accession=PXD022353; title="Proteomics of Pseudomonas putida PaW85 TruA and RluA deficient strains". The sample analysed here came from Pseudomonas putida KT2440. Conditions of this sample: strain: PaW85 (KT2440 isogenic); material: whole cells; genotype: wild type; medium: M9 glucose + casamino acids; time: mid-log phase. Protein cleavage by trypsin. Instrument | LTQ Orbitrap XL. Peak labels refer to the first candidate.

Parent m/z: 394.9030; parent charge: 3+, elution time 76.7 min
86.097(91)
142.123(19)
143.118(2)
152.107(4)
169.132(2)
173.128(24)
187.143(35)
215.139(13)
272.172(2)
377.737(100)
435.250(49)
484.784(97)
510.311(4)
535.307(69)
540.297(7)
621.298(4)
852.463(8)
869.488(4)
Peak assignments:
mz,ion
86.10,imm. L/I
187.14,a2
215.14,b2
272.17,y2
377.74,y7 2+
435.25,y8 2+
484.78,y9 2+
510.31,y4-NH3
535.31,y10 2+
852.46,y8-NH3
869.49,y8
First choice: LTVDGAVVRPR
Certainty: secure
Competing matches: none found
Modified residues: none; Theoretical neutral mass: 1181.6881 Da; Intensity explained: 88%; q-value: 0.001; Taxon: Pseudomonas putida; Precursor neutral mass: 1181.687 Da; Order taken from the database: G5-R9, P10-R11